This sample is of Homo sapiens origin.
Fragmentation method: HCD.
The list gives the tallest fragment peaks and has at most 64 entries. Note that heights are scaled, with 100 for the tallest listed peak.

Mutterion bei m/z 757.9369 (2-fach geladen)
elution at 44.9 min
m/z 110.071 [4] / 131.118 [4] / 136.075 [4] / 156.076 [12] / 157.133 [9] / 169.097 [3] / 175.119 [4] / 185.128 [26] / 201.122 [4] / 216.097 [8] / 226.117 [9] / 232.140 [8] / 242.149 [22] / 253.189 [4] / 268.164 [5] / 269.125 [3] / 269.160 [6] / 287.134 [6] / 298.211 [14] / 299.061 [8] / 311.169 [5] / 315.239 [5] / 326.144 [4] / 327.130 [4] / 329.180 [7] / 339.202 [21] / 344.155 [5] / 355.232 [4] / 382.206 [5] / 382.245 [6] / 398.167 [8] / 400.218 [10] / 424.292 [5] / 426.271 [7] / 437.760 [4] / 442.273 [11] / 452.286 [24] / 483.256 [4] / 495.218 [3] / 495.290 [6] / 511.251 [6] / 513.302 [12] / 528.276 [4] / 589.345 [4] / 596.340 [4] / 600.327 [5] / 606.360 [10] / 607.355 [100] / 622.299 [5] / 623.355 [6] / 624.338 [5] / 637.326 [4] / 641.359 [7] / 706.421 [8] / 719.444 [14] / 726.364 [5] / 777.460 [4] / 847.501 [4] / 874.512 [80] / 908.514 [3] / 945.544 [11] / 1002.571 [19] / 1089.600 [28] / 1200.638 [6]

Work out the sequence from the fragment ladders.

The precursor has m/z 757.9369 and charge 2+, which gives a neutral mass of 1513.859 Da.

y series (read from the C-terminus; start 19.018, water plus a proton):
y1 156.076: +137.058 = H
y2 269.160: +113.084 = L/I
y3 382.245: +113.085 = L/I
y5 607.355: +225.110 = perhaps P + Q (order unknown)
y6 706.421: +99.066 = V
y7 777.460: +71.039 = A
y8 874.512: +97.052 = P
y9 945.544: +71.032 = A
y10 1002.571: +57.027 = G
y11 1089.600: +87.029 = S
Gap between the last y ion and the whole peptide (MH+): 425.27 = an unread stretch

Series: b; read from: N-terminus; start: a proton (1.007):
b2 185.128: +184.121 = perhaps A + L/I (order unknown)
b3 298.211: +113.083 = L/I
b4 426.271: +128.060 = Q
b5 513.302: +87.031 = S
b 641.359: +128.057 = perhaps Q, or A + G (order unknown)
b 908.514: +267.155 = an unread stretch

So far the sequence reads <gap 184.121>LQSGAPAV<gap 225.110>LLH, with masses in place of the unread parts. Leu and Ile weigh the same, so both are written L.

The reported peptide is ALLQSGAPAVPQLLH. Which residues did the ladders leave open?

184.121 = AL (calculated 184.121)
225.110 = PQ (calculated 225.111)
Its calculated mass is 1513.862 Da, and the precursor gives 1513.859.

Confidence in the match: confident
Ion assignments: y5 (607.355) | y8 (874.512) | y11 (1089.600) | b2 (185.128) | internal-PQLL (452.286) | internal-LQ (242.149) | internal-PQL (339.202) | y10 (1002.571) | b3 (298.211) | y1 (156.076) | b5 (513.302) | y9 (945.544) | internal-PAVPQL (606.360) | a2 (157.133) | internal-PQ (226.117) | internal-QS (216.097) | y6 (706.421) | internal-LQS (329.180) | b7 (641.359) | b4 (426.271) | b7-H2O (623.355) | b5-H2O (495.290) | y2 (269.160) | y3 (382.245) | y12-NH3 (1200.638) | internal-QSGA (344.155) | internal-PAV (268.164) | b7-NH3 (624.338) | internal-LQS-H2O (311.169) | y12-H2O^2 (600.327) | H immonium (110.071) | internal-LLQ (355.232) | y8^2 (437.760) | y7 (777.460) | b10 (908.514) | internal-AP (169.097)